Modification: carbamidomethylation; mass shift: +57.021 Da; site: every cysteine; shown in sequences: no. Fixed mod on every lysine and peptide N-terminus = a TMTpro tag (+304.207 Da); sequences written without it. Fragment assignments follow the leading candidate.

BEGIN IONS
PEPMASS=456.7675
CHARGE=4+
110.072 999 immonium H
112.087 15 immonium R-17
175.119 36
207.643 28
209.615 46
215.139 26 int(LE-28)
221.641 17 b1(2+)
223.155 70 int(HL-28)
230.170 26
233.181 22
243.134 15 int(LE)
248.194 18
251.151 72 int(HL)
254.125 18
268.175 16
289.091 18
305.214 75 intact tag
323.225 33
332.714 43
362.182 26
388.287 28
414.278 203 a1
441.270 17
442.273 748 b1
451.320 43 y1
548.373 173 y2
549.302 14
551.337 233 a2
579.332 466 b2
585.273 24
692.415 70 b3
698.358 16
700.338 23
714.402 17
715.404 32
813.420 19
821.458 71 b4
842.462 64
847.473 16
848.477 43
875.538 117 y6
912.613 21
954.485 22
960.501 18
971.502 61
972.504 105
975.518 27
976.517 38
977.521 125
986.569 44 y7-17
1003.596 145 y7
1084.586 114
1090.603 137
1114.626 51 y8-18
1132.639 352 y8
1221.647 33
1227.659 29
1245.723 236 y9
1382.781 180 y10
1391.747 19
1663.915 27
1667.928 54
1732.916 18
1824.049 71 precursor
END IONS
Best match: HHLEQGGGRPK - 0.99
Molecular formula: C67[13C]14H132N22[15N]4O21
Calculated mass: 1823.0411 Da
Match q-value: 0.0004
Protein match: Fibronectin (FN1, A0A9F5IAW4)
Location: 1483-1493
Protein's organism: Python bivittatus

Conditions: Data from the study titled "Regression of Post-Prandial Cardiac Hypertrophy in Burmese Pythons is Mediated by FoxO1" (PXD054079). This one is from Python bivittatus. Sample conditions: material: heart ventricle tissue; mixed: pooled feeding timepoints (TMT multiplex). The proteins had been digested by trypsin. The peptides were measured on Q Exactive HF-X. Fragment peaks have been charge-reduced to 1+ wherever their charge could be determined.